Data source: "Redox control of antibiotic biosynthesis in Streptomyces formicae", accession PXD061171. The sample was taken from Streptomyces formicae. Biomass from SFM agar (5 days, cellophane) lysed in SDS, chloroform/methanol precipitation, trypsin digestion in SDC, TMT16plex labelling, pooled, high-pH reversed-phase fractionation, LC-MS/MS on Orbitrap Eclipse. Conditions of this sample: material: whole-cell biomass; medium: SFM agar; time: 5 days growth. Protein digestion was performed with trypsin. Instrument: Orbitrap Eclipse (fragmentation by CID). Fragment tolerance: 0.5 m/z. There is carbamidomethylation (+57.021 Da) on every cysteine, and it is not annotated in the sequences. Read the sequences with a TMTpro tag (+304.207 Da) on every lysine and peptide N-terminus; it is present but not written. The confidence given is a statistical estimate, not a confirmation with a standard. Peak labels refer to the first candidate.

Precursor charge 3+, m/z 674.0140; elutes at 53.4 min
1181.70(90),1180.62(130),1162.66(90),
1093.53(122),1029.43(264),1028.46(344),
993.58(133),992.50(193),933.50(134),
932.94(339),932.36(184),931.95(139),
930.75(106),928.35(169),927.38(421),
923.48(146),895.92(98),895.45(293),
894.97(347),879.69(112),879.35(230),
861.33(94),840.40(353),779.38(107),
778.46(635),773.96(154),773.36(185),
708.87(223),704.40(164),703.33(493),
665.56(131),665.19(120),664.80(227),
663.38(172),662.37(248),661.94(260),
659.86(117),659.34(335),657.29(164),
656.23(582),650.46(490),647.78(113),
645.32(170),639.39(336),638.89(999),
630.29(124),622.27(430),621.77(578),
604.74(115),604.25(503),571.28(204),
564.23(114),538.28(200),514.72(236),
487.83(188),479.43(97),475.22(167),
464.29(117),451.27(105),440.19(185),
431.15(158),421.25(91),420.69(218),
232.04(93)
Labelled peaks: 232.04 [y2], 475.22 [y4], 604.25 [y5], 703.33 [y6], 840.40 [y7], 420.69 [y7 2+], 927.38 [y8], 464.29 [y8 2+], 1028.46 [y9], 514.72 [y9 2+], 571.28 [y10 2+], 621.77 [y11 2+], 564.23 [b3], 778.46 [b5], 992.50 [b7], 1093.53 [b8], 1180.62 [b9], 659.34 [b10 2+], 708.87 [b11 2+], 773.36 [b12 2+], 894.97 [b14 2+], 923.48 [b15 2+], 1162.66 [b9-H2O], 650.46 [b10-H2O 2+], 704.40 [y6 M+1], 779.38 [b5 M+1], 928.35 [y8 M+1], 993.58 [b7 M+1], 1029.43 [y9 M+1], 1181.70 [b9 M+1]
Sequence: TTGVDTLTSHVENEGR (99%)
Modified residues: only the fixed ones
Monoisotopic mass: 2019.0194 Da
Error: +0.4 ppm
Taxon: Streptomyces formicae
Residues whose order the peaks leave open: T1-G3, V4-D5, N13-E14